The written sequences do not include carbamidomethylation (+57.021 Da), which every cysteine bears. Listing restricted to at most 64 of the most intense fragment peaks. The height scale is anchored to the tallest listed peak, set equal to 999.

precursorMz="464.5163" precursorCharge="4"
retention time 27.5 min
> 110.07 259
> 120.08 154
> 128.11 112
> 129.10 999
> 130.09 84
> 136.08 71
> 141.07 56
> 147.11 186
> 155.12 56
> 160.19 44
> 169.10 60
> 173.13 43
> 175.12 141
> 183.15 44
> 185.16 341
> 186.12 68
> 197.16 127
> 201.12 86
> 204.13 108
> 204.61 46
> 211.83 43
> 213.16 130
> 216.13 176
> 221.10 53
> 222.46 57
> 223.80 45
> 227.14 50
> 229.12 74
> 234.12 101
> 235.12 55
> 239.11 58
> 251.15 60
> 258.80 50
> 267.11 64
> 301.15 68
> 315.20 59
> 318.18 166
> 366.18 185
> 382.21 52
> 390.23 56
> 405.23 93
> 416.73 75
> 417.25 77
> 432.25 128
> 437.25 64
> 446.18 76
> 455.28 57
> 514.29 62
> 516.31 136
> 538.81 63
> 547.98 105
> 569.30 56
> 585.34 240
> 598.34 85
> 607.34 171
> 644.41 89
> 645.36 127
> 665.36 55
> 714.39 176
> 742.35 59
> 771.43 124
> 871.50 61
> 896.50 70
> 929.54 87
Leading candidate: SKVLVDHFGKVEVVNGK
How sure: very high
Mods: none
Formula: C84H139N23O24
Calculated monoisotopic mass: 1854.0363 Da
Mass error: -0.1 ppm
Bonds covered: 12 of 16
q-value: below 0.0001
Fragment assignments:
> 110.07 259 "immonium H"
> 120.08 154 "immonium F"
> 128.11 112 "?"
> 129.10 999 "y1-H2O"
> 130.09 84 "y1-NH3"
> 136.08 71 "?"
> 141.07 56 "?"
> 147.11 186 "y1"
> 155.12 56 "?"
> 160.19 44 "?"
> 169.10 60 "?"
> 173.13 43 "?"
> 175.12 141 "?"
> 183.15 44 "?"
> 185.16 341 "?"
> 186.12 68 "y2-H2O"
> 197.16 127 "?"
> 201.12 86 "?"
> 204.13 108 "y2"
> 204.61 46 "?"
> 211.83 43 "?"
> 213.16 130 "?"
> 216.13 176 "b2"
> 221.10 53 "?"
> 222.46 57 "?"
> 223.80 45 "?"
> 227.14 50 "?"
> 229.12 74 "?"
> 234.12 101 "?"
> 235.12 55 "?"
> 239.11 58 "?"
> 251.15 60 "?"
> 258.80 50 "?"
> 267.11 64 "?"
> 301.15 68 "y3-NH3"
> 315.20 59 "b3"
> 318.18 166 "y3"
> 366.18 185 "?"
> 382.21 52 "?"
> 390.23 56 "b7++"
> 405.23 93 "y11+++"
> 416.73 75 "?"
> 417.25 77 "y4"
> 432.25 128 "?"
> 437.25 64 "?"
> 446.18 76 "?"
> 455.28 57 "?"
> 514.29 62 "y14+++"
> 516.31 136 "y5"
> 538.81 63 "y10++"
> 547.98 105 "?"
> 569.30 56 "?"
> 585.34 240 "?"
> 598.34 85 "?"
> 607.34 171 "y11++"
> 644.41 89 "?"
> 645.36 127 "y6"
> 665.36 55 "?"
> 714.39 176 "y13++"
> 742.35 59 "?"
> 771.43 124 "?"
> 871.50 61 "?"
> 896.50 70 "?"
> 929.54 87 "y9"

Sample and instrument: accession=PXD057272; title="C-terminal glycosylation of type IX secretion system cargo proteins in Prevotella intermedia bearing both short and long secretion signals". Species: Prevotella intermedia ATCC 25611 = DSM 20706. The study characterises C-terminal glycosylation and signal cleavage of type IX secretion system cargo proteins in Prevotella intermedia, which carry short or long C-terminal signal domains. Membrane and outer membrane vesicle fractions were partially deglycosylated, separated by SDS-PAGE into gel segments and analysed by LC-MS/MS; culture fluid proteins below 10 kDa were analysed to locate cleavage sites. Experimental condition: strain: ATCC 25611; medium: brain-heart infusion and tryptic soy broth with hemin, vitamin K and cysteine; time: 24 h growth. The sample was digested using trypsin. What were the spectra measured on? Orbitrap Fusion Lumos.